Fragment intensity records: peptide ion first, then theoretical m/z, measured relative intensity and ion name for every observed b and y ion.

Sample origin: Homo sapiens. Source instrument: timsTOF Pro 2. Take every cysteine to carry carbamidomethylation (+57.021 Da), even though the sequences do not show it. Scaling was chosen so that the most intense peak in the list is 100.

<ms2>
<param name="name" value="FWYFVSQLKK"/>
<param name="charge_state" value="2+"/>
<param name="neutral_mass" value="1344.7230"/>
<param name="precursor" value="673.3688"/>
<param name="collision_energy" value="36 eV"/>
<masses>275.208 334.155 497.218 516.350 603.382 644.287 702.451 849.519 1012.583</masses>
<heights>42 100 23 44 34 30 26 51 72</heights>
<assignment>"y2" "b2" "b3" "y4" "y5" "b4" "y6" "y7" "y8"</assignment>
</ms2>

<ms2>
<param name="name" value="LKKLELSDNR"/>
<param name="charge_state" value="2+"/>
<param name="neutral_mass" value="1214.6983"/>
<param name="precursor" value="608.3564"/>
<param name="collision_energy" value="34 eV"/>
<masses>242.186 289.162 404.189 491.221 604.305 733.348 846.432 974.527 1102.621</masses>
<heights>86 47 100 66 62 14 99 16 65</heights>
<assignment>"b2" "y2" "y3" "y4" "y5" "y6" "y7" "y8" "y9"</assignment>
</ms2>

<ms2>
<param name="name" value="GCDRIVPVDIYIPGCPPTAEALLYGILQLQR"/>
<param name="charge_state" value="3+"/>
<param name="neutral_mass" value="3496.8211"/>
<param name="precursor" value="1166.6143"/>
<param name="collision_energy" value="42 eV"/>
<masses>303.178 544.320 563.290 602.271 644.821 657.404 701.340 701.363 749.890 778.401 827.510 858.416 892.009 897.461 972.025 990.573 1000.535 1012.488 1041.511 1049.062 1103.657 1125.572 1198.093 1254.635 1288.635 1336.167 1364.677 1401.719</masses>
<heights>16 80 34 16 77 87 74 100 18 36 16 80 38 43 16 18 46 57 18 20 44 33 69 16 41 100 61 77</heights>
<assignment>"y2" "y4" "b10++" "b5" "b11++" "y5" "b6" "b12++" "b13++" "b14++" "y7" "b15++" "y16++" "b8" "y17++" "y8" "y18++" "b9" "b19++" "y19++" "y9" "b10" "b22++" "b23++" "b11" "b24++" "b25++" "b12"</assignment>
</ms2>